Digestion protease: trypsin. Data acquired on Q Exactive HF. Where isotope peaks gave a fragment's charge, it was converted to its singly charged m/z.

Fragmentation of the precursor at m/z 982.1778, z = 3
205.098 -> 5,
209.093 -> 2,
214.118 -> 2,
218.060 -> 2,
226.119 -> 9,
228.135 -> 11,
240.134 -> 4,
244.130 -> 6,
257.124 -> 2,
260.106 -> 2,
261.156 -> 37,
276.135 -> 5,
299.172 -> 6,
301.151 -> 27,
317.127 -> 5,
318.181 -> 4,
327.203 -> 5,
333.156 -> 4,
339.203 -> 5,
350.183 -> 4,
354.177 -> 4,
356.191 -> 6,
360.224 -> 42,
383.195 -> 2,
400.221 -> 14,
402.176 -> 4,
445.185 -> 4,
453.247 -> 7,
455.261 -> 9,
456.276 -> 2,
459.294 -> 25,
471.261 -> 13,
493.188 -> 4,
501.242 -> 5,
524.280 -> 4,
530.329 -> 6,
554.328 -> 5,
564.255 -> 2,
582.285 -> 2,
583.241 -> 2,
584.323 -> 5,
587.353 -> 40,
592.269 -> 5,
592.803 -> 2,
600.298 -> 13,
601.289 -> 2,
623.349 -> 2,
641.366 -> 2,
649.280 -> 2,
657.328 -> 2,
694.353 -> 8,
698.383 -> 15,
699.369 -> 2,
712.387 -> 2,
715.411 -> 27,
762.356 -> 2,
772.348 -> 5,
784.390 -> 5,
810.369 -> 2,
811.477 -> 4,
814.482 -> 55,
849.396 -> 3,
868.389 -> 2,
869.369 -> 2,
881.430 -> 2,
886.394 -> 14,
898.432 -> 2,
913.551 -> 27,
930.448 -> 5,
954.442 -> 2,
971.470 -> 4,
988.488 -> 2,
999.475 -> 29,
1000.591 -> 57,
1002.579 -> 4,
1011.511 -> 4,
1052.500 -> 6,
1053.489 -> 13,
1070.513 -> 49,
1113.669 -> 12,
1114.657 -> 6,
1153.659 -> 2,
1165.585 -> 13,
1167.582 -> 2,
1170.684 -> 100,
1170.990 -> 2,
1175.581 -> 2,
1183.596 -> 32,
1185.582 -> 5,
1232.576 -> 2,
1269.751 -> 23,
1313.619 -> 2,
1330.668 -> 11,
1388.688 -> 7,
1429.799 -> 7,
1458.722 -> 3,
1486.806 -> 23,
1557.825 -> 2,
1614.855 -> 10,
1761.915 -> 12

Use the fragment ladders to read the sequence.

Given a precursor m/z of 982.1778 and a charge of 3+, the neutral mass equals 2943.512 Da.

y ions: C-terminus first, starting mass water plus a proton (19.018):
y2 261.156: +242.138 = tentatively E + L/I, or K + N, order unknown
y3 360.224: +99.068 = V
y4 459.294: +99.070 = V
y5 530.329: +71.035 = A
y6 587.353: +57.024 = G
y7 715.411: +128.058 = Q
y8 814.482: +99.071 = V
y9 913.551: +99.069 = V
y10 1000.591: +87.040 = S
y11 1113.669: +113.078 = L/I
y12 1170.684: +57.015 = G
y13 1269.751: +99.067 = V
y14 1429.799: +160.048 = C(+57.02)
y15 1486.806: +57.007 = G
y16 1557.825: +71.019 = A
y17 1614.855: +57.030 = G
y18 1761.915: +147.060 = F
Final y -> MH+: 1182.60 = residues not identified by this step

b ladder, read from the N-terminal end, beginning with a proton (1.007):
b 301.151: +300.144 = residues not identified by this step
b 400.221: +99.070 = V
b 471.261: +71.040 = A
b 600.298: +129.037 = E
b 657.328: +57.030 = G
b 772.348: +115.020 = D
b 886.394: +114.046 = N
b 999.475: +113.081 = L/I
b 1070.513: +71.038 = A
b 1183.596: +113.083 = L/I
b 1330.668: +147.072 = F
b 1458.722: +128.054 = tentatively Q, or A + G, order unknown

What the steps support is <300.144>VAEGDNLALFGAGC[Carbamidomethyl]VGLSVVQGAVV<242.138>; they leave the rest open. I and L are not distinguished.

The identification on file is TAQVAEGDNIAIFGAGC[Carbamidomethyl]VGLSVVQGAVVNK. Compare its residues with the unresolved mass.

TAQ accounts for the 300.144 gap (calc. 300.143).
NK accounts for the 242.138 gap (calc. 242.138).
Total: 2943.512 Da calculated, 2943.512 Da from the precursor.

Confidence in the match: 0.99
Marked peaks: {"205.098": "FG internal", "214.118": "VN internal", "218.060": "GC[Carbamidomethyl] internal", "228.135": "QV internal", "244.130": "y2-NH3", "257.124": "QGA internal", "260.106": "C[Carbamidomethyl]V internal", "261.156": "y2", "276.135": "FGA internal", "299.172": "AQV internal", "301.151": "b3", "317.127": "GC[Carbamidomethyl]V internal", "318.181": "IFG internal", "327.203": "VVQ internal", "333.156": "FGAG internal", "356.191": "VQGA internal", "360.224": "y3", "383.195": "b4-NH3", "400.221": "b4", "453.247": "b5-H2O", "459.294": "y4", "471.261": "b5", "530.329": "y5", "582.285": "b6-H2O", "587.353": "y6", "600.298": "b6", "657.328": "b7", "698.383": "y7-NH3", "715.411": "y7", "772.348": "b8", "814.482": "y8", "868.389": "b9-H2O", "869.369": "b9-NH3", "886.394": "b9", "913.551": "y9", "999.475": "b10", "1000.591": "y10", "1052.500": "b11-H2O", "1053.489": "b11-NH3", "1070.513": "b11", "1113.669": "y11", "1153.659": "y12-NH3", "1165.585": "b12-H2O", "1170.684": "y12", "1183.596": "b12", "1269.751": "y13", "1313.619": "b13-NH3", "1330.668": "b13", "1429.799": "y14", "1458.722": "b15", "1486.806": "y15", "1557.825": "y16", "1614.855": "y17", "1761.915": "y18"}